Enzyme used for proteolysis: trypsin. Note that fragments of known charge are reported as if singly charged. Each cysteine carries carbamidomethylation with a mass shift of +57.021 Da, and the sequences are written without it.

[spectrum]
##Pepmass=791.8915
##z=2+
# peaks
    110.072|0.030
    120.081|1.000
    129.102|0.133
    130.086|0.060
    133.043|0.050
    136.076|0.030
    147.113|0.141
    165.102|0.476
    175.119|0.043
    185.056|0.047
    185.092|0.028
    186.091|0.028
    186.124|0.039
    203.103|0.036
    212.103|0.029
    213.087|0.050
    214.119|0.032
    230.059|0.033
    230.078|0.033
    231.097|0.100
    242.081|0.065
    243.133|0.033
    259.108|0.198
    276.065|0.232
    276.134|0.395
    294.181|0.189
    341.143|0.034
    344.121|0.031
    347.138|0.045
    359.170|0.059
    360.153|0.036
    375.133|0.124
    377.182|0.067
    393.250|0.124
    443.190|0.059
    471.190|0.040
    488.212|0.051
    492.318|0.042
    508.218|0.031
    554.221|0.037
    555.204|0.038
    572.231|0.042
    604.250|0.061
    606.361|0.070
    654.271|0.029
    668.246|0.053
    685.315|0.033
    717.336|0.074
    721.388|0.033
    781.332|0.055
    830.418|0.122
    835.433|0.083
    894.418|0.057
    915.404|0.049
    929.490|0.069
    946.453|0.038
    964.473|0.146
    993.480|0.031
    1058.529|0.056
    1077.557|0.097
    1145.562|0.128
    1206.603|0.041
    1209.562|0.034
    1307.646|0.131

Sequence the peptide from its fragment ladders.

A precursor at m/z 791.8915 with charge 2+ means a neutral mass of 1581.768 Da.

y series, C-terminal residue first, counted from water plus a proton (19.018):
y1 147.113: +128.095 = K
y2 294.181: +147.068 = F
y3 393.250: +99.069 = V
y4 492.318: +99.068 = V
y5 606.361: +114.043 = N
y6 721.388: +115.027 = D
y7 835.433: +114.045 = N
y8 964.473: +129.040 = E
y9 1077.557: +113.084 = L/I
y10 1206.603: +129.046 = E
y11 1307.646: +101.043 = T
MH+ exceeds the last y ion by 275.13, corresponding to a gap that fits F + Q, or K + M(+15.99) (order open)

Start at 1.007 (a proton) and follow the b series from the N-terminus:
b2 276.134: +275.127 = a gap that fits F + Q, or K + M(+15.99) (order open)
b3 377.182: +101.048 = T

These steps get as far as [275.127 Da]TELENDNVVFK, leaving the gaps open. Mass does not tell L from I, so L stands for either.

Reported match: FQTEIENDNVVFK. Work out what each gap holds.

FQ accounts for the 275.127 gap (calc. 275.127).
The whole peptide comes to 1581.767 Da, against 1581.768 measured.

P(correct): 99%
Matched peaks: [(120.081, "immonium F"), (129.102, "y1-18"), (130.086, "y1-17"), (147.113, "y1"), (186.124, "int NV-28"), (203.103, "int TE-28"), (213.087, "int TE-18"), (214.119, "int NV"), (230.078, "int ND"), (231.097, "int TE"), (243.133, "int EI"), (259.108, "b2-17"), (276.134, "b2"), (294.181, "y2"), (344.121, "int NDN"), (359.170, "b3-18"), (360.153, "b3-17"), (377.182, "b3"), (393.250, "y3"), (443.190, "int NDNV"), (488.212, "b4-18"), (492.318, "y4"), (606.361, "y5"), (721.388, "y6"), (835.433, "y7"), (964.473, "y8"), (1077.557, "y9"), (1206.603, "y10"), (1307.646, "y11")]